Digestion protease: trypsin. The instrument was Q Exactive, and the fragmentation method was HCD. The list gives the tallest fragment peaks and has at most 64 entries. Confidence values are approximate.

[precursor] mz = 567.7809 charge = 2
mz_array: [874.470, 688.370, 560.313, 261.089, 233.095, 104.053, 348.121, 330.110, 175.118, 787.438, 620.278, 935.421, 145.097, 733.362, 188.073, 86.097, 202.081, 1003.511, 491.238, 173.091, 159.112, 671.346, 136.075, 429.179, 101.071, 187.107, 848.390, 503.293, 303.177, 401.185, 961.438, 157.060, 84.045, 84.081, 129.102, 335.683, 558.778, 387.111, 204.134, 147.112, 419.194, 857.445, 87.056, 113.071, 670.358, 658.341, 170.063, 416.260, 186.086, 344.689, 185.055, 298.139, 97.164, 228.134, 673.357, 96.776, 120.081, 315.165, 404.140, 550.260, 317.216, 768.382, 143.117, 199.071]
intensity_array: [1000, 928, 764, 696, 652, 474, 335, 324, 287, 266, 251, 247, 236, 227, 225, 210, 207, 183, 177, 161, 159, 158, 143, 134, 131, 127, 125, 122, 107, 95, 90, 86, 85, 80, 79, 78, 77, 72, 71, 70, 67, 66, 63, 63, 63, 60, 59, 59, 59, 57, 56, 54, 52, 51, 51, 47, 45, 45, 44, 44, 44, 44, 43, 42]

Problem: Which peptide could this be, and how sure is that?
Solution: MESVQGSIQR (0.99)

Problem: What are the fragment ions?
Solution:
175.118,y1+
303.177,y2+
416.260,y3+
503.293,y4+
560.313,y5+
688.370,y6+
344.689,y6++
787.438,y7+
874.470,y8+
1003.511,y9+
261.089,b2+
348.121,b3+
670.358,y6-H2O+
671.346,y6-NH3+
335.683,y6-H2O++
857.445,y8-NH3+
330.110,b3-H2O+
429.179,b4-H2O+
233.095,a2+
558.778,prec-H2O++
159.112,int SV-CO
186.086,int QG
187.107,int SV
228.134,int VQ
315.165,int SVQ
84.045,immonium E-H2O
86.097,immonium L/I
101.071,immonium Q
104.053,immonium M

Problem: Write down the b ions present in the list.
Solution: b2 and b3.